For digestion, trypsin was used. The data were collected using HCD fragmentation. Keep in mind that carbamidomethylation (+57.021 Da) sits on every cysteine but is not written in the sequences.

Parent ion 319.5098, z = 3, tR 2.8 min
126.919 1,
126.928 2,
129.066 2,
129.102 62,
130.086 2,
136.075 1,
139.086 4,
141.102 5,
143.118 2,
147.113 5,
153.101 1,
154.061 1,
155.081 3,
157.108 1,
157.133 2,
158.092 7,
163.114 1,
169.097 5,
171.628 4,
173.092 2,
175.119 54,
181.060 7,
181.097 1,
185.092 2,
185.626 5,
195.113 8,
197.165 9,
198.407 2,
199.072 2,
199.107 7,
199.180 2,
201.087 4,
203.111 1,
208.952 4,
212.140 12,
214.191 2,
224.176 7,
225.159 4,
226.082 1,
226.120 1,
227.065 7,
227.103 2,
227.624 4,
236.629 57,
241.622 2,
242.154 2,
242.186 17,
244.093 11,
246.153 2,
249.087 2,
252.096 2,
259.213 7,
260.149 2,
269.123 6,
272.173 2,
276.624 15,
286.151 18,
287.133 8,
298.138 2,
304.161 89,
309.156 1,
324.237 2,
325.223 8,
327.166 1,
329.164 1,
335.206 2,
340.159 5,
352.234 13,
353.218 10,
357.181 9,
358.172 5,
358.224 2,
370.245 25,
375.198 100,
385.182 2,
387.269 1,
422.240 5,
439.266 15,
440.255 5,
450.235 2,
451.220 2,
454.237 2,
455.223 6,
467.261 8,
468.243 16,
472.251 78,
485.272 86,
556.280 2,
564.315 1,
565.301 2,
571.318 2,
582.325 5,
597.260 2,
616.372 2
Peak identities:
mz,ion
175.119,y1
304.161,y2
375.198,y3
472.251,y4
236.629,y4 2+
358.172,y6 2+
242.186,b2
370.245,b3
185.626,b3 2+
485.272,b4
582.325,b5
157.108,y1-H2O
158.092,y1-NH3
286.151,y2-H2O
287.133,y2-NH3
454.237,y4-H2O
455.223,y4-NH3
227.624,y4-H2O 2+
224.176,b2-H2O
225.159,b2-NH3
352.234,b3-H2O
353.218,b3-NH3
467.261,b4-H2O
468.243,b4-NH3
564.315,b5-H2O
565.301,b5-NH3
214.191,a2
141.102,int. PA-CO
169.097,int. PA
173.092,int. AE-CO
201.087,int. AE
244.093,int. QD
298.138,int. PAE
Candidate sequences: {"KIQDPAER": "high"}
Mods: none
Chemical formula: C40H69N13O14
Precursor mass error: -1.2 ppm
Bond coverage: 6 of 7
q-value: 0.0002
Observed mass: 955.508 Da